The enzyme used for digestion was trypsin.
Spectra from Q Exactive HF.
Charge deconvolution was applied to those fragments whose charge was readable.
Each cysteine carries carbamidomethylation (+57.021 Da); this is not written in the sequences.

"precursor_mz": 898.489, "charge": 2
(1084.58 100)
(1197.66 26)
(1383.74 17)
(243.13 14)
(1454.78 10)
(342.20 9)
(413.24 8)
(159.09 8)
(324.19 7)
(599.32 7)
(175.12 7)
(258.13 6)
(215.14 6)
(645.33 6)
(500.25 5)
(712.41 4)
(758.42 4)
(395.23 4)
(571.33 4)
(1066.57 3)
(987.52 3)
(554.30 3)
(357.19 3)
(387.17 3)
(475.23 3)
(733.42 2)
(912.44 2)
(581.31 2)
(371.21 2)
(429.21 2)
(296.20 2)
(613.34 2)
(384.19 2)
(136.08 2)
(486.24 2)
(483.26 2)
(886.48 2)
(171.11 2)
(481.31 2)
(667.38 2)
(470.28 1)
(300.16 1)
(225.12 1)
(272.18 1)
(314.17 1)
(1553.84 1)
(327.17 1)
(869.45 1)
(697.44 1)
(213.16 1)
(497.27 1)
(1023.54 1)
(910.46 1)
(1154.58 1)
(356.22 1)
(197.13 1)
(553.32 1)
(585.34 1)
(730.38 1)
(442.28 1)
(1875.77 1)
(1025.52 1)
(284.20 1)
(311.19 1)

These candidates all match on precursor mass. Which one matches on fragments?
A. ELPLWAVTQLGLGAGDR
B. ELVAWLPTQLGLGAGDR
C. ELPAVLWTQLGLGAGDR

Chosen: B (ELVAWLPTQLGLGAGDR). Matched b and y ions: 8 for A, 16 for B and 8 for C.

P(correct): 0.99
Ions assigned:
mz,ion
175.12,y1
475.23,y5
645.33,y7
758.42,y8
886.48,y9
987.52,y10
1084.58,y11
1197.66,y12
1383.74,y13
1454.78,y14
1553.84,y15
243.13,b2
342.20,b3
413.24,b4
599.32,b5
712.41,b6
869.45,y9-NH3
1066.57,y11-H2O
225.12,b2-H2O
324.19,b3-H2O
395.23,b4-H2O
581.31,b5-H2O
215.14,a2
571.33,a5
171.11,VA internal
213.16,LV internal
258.13,AW internal
284.20,LVA internal
327.17,PTQ internal
357.19,VAW internal
371.21,AWL internal
470.28,LVAW internal
497.27,PTQLG internal
159.09,imm. W